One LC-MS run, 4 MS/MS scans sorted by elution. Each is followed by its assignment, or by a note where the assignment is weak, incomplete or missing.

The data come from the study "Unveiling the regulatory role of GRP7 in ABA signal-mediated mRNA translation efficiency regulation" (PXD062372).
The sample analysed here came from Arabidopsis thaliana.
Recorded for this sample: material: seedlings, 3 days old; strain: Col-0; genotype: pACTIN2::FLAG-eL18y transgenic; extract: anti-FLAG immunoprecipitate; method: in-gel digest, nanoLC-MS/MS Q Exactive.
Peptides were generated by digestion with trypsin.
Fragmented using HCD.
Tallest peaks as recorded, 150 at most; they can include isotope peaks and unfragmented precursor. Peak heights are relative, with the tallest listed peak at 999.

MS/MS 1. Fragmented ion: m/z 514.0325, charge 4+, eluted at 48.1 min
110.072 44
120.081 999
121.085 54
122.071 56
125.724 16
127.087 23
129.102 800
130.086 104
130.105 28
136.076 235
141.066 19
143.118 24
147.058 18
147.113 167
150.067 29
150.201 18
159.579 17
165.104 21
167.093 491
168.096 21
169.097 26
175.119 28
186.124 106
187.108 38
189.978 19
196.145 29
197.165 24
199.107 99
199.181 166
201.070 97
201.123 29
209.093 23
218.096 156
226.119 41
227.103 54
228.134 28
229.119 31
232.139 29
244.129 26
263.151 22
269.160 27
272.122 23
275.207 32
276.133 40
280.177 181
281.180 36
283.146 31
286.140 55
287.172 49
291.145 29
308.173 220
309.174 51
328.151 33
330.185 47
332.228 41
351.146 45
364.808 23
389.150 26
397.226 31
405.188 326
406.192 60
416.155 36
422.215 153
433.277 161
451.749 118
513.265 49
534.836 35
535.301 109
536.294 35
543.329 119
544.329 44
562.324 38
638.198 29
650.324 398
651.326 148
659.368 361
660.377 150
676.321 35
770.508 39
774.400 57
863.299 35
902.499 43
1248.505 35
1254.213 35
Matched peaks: immonium H (110.072), immonium F (120.081), immonium F M+1 (121.085), y1-H2O (129.102), y1-NH3 (130.086), y1-H2O M+1 (130.105), y1 (147.113), a1 (167.093), a1 M+1 (168.096), GK internal (186.124), PE-CO internal (199.107), LD-CO internal (201.123), PE-H2O internal (209.093), PE internal (227.103), LN internal (228.134), LD internal (229.119), KD internal (244.129), TGK-H2O internal (269.160), y2 (275.207), FQ internal (276.133), a2 (280.177), a2 M+1 (281.180), TGK internal (287.172), b2 (308.173), b2 M+1 (309.174), PET internal (328.151), y6²⁺ (330.185), y3 (332.228), b3-NH3 (405.188), b3-NH3 M+1 (406.192), b3 (422.215), y4 (433.277), y8²⁺ (451.749), PETGK internal (513.265), b4 (535.301), y5 (562.324), b5 (650.324), b5 M+1 (651.326), y6 (659.368), y6 M+1 (660.377), y7 (774.400), y8 (902.499)
Suggested sequence: (cam)-HLNLDFQLIKDPETGKK
Assignment confidence: possible
Other possibilities: H(cam)LNLDFQLIKDPETGKK (unlikely)
The site of the modification is ambiguous.

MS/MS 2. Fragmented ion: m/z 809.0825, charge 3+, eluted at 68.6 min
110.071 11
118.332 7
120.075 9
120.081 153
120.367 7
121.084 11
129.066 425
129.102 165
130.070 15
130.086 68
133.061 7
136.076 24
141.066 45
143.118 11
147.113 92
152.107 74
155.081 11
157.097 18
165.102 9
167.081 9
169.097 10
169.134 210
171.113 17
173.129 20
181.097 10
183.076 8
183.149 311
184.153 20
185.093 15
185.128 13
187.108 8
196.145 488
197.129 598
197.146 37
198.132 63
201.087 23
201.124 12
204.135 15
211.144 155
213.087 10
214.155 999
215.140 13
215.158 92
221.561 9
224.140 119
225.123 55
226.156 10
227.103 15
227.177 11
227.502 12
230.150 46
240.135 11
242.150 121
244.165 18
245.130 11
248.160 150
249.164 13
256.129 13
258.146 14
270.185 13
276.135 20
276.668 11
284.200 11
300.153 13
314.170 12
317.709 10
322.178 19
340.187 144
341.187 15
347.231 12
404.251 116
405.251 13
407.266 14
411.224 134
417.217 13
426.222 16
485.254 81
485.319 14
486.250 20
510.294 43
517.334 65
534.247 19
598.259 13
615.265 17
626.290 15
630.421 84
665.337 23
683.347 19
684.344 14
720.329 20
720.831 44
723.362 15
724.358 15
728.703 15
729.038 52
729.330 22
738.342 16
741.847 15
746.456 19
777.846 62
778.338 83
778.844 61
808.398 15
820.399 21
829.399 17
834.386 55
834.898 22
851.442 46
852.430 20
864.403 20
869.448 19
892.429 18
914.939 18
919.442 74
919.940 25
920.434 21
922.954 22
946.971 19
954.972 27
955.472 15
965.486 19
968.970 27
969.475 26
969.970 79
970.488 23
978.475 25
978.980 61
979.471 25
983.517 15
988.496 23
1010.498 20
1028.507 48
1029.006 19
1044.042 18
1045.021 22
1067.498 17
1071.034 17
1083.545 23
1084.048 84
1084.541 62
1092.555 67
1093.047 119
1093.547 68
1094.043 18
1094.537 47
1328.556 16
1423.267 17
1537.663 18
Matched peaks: immonium F (120.081), immonium F M+1 (121.084), y1-H2O (129.102), y1-NH3 (130.086), y1 (147.113), a2 (214.155), a2 M+1 (215.158), b2-H2O (224.140), b2-NH3 (225.123), y2-H2O (230.150), GVT-H2O internal (240.135), b2 (242.150), y2 (248.160), y2 M+1 (249.164), GVT internal (258.146), IIG internal (284.200), EAV internal (300.153), IEA internal (314.170), b3-NH3 (322.178), PIE internal (340.187), PIE internal M+1 (341.187), y3 (347.231), y4 (404.251), y4 M+1 (405.251), PIEA internal (411.224), PIEAV internal (510.294), y5 (517.334), y6 (630.421), y19³⁺ (728.703), y14-NH3²⁺ (829.399), y16²⁺ (922.954), b16²⁺ (954.972), b16²⁺ M+1 (955.472), y17-H2O²⁺ (978.475), y17-NH3²⁺ (978.980), y18²⁺ (1044.042), y19-H2O²⁺ (1083.545), y19-NH3²⁺ (1084.048), y19-NH3²⁺ M+1 (1084.541), y19²⁺ (1092.555), y19²⁺ M+1 (1093.047), y19²⁺ M+2 (1093.547), y19²⁺ M+3 (1094.043)
Suggested sequence: QIPIEAVFQKDEMIDIIGVTK with a calcium ion in place of two protons (+37.947 Da) (unlocalised)
Assignment confidence: possible

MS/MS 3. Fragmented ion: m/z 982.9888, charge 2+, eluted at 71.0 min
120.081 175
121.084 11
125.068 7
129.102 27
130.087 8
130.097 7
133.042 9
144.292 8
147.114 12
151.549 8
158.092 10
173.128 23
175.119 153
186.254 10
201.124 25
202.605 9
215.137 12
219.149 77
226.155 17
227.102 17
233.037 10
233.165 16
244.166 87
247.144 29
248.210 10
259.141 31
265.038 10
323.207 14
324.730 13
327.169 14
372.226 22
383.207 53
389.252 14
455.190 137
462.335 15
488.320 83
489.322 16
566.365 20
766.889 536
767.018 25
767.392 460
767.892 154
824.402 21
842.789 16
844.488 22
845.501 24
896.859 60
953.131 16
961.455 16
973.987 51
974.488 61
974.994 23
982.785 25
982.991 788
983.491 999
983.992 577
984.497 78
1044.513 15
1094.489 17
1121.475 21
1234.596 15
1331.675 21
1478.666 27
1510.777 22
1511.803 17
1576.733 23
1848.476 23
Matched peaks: immonium F (120.081), immonium F M+1 (121.084), y1-NH3 (158.092), y1 (175.119), LT internal (215.137), a2 (219.149), b2 (247.144), y2-NH3 (259.141), y3-NH3 (372.226), y3 (389.252), b4 (455.190), y4 (488.320), y4 M+1 (489.322), y14²⁺ (824.402), y7 (844.488), prec-H2O²⁺ (973.987), prec-H2O²⁺ M+1 (974.488), prec-H2O²⁺ M+2 (974.994), prec²⁺ (982.991), prec²⁺ M+1 (983.491), prec²⁺ M+2 (983.992), prec²⁺ M+3 (984.497), y13 (1510.777), b14 (1576.733)
Suggested sequence: FVADGVFYAELNEVLTR, carrying a sodium ion in place of a proton (+21.982 Da) at an undetermined site
Assignment confidence: probable

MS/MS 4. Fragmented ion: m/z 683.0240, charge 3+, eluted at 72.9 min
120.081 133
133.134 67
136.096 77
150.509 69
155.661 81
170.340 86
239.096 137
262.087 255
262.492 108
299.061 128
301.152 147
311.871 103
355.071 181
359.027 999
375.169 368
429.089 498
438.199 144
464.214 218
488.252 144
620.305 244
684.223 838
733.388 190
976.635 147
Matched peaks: b2 (262.087), y3 (301.152), b3 (375.169), y4 (464.214), b4 (488.252), y6 (620.305), y7 (733.388)
Suggested sequence: NM(ox)IIVPEMIGSIIGVYN(-nh3)GK
Assignment confidence: possible